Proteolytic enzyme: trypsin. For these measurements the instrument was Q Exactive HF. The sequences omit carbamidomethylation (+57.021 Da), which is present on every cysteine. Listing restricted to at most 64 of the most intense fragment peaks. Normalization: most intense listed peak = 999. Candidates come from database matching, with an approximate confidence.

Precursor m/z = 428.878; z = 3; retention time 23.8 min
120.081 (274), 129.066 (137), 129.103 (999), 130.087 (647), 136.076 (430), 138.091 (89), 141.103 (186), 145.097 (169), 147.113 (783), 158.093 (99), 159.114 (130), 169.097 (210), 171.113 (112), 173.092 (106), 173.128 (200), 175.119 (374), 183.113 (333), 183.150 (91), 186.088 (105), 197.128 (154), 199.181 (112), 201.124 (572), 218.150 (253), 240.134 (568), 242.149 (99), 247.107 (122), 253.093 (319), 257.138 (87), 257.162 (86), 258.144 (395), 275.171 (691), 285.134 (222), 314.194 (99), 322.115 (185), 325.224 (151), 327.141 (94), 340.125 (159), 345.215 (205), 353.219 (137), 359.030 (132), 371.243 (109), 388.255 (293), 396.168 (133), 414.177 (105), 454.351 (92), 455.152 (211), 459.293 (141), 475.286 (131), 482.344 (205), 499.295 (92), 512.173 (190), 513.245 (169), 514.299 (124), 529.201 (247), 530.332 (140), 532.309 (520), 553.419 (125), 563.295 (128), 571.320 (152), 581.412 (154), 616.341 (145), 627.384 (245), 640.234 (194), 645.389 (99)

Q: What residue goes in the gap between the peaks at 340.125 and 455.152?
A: The difference is 115.027, which corresponds to aspartate (D), residue mass 115.027.

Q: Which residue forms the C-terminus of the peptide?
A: Lysine, written K.

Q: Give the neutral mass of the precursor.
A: Taking the proton mass 1.00728 off the m/z and then multiplying by 3 gives 1283.612 Da.

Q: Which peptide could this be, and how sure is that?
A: SDHDGQLGSLGAK
Est. probability: 99%
Runners-up: -

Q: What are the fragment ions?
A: 129.066 [GA internal], 129.103 [y1-H2O], 130.087 [y1-NH3], 138.091 [y3 2+], 147.113 [y1], 158.093 [GQ-CO internal], 171.113 [LG internal], 186.088 [GQ internal], 201.124 [y2-NH3], 218.150 [y2], 242.149 [QL internal], 253.093 [DH internal], 257.162 [y3-H2O], 258.144 [y3-NH3], 275.171 [y3], 314.194 [y7-H2O 2+], 322.115 [b3-H2O], 340.125 [b3], 388.255 [y4], 455.152 [b4], 475.286 [y5], 512.173 [b5], 514.299 [y6-H2O], 532.309 [y6], 627.384 [y7-H2O], 640.234 [b6], 645.389 [y7]